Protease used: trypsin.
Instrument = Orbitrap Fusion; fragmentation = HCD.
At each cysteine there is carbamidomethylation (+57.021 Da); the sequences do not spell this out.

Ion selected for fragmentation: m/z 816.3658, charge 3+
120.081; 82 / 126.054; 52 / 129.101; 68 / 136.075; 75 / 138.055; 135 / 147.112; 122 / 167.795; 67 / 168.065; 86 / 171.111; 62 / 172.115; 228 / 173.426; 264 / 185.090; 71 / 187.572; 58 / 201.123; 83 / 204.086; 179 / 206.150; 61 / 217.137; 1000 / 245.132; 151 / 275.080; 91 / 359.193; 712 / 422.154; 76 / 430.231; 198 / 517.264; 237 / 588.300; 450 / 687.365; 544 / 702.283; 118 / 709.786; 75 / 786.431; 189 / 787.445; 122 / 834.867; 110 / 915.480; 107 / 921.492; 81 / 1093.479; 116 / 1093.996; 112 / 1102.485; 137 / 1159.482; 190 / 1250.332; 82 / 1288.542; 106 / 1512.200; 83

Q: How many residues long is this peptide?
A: 21 residues.

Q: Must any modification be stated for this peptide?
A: The answer is no.

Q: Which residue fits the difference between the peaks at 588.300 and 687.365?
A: Taking the difference yields 99.065, in agreement with valine (V), residue mass 99.068.

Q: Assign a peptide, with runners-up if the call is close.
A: MICNFLHENEDEEVVASAPDK [very strong]

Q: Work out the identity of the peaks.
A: {"120.081": "imm(F)", "129.101": "y1-H2O+", "147.112": "y1+", "171.111": "VA internal", "217.137": "a2+", "245.132": "b2+", "275.080": "CN internal", "359.193": "y3+", "430.231": "y4+", "517.264": "y5+", "588.300": "y6+", "687.365": "y7+", "702.283": "b11++", "786.431": "y8+", "834.867": "y15++", "915.480": "y9+", "1093.479": "b19++", "1159.482": "b9+", "1288.542": "b10+"}

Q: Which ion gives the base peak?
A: m/z 217.137 is assigned as a2+, that is, the first 2 residues (MI), charge 1+, minus CO.

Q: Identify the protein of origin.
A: General transcription factor 3C polypeptide 6 (GTF3C6, Q969F1), residues 139 to 159.